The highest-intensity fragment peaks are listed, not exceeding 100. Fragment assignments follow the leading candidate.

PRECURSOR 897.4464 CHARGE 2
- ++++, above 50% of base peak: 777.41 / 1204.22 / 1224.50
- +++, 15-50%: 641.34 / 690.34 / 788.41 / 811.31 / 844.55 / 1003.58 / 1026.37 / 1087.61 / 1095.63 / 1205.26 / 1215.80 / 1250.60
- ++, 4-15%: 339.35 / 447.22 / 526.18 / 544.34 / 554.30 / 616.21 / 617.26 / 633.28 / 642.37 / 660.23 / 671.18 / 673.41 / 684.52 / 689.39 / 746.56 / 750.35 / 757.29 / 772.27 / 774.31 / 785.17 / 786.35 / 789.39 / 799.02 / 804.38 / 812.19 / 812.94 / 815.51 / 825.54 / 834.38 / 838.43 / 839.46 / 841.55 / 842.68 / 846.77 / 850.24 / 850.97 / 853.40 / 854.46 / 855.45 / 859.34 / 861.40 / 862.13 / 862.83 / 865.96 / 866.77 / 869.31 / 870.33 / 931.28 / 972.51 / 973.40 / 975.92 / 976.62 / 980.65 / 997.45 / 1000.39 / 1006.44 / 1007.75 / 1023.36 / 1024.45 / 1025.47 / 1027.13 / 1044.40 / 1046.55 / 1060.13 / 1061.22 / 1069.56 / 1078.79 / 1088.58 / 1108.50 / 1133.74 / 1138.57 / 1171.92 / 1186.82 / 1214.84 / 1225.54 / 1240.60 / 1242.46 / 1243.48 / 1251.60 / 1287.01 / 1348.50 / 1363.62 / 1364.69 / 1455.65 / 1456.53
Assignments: 339.35 y3 +SPK(+8), 554.30 y5 +SQ, 641.34 y6 +S, 788.41 y7 +F, 972.51 y9 +AL, 1087.61 y10 +D, 1250.60 y11 +Y, 1363.62 y12 +L, 825.54 y15++ +QSA, 1006.44 b10, 1240.60 b12 +FS, 1455.65 b14 +SQ, 1069.56 y10-H2O, 526.18 b6-H2O, 689.39 b7-H2O, 690.34 b7-NH3, 804.38 b8-H2O, 642.37 y6 isotope, 789.39 y7 isotope, 973.40 y9 isotope, 1088.58 y10 isotope, 1251.60 y11 isotope, 1364.69 y12 isotope, 1456.53 b14 isotope
Ranked matches: {"SGQSALYDALFSSQSPK(+8)": "high"}
PTMs: a heavy SILAC label on K17; Elemental formula: C72[13C]6H120N18[15N]2O28; Precursor error: +3.3 ppm; Share of listed intensity explained: 27%; Bond coverage: 9 of 16; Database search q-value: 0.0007; Precursor neutral mass: 1792.878 Da; Residues the ladder does not order: S1-G2, Q3-A5, A9-L10, S13-Q14, S15-K17

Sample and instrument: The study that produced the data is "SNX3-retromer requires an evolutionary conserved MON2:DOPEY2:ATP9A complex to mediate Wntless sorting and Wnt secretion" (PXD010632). The sample comes from Homo sapiens. Sample details: strain: RPE-1; material: cell lysate; extract: GFP nanotrap immunoprecipitation; silac channels: GFP (light), GFP-SNX3 (medium), GFP-SNX12 (heavy). Proteins were subjected to digestion with trypsin. The spectra come from LTQ Orbitrap Velos, and fragmentation was by CID. The fragment scans are low resolution (about ±0.5 m/z).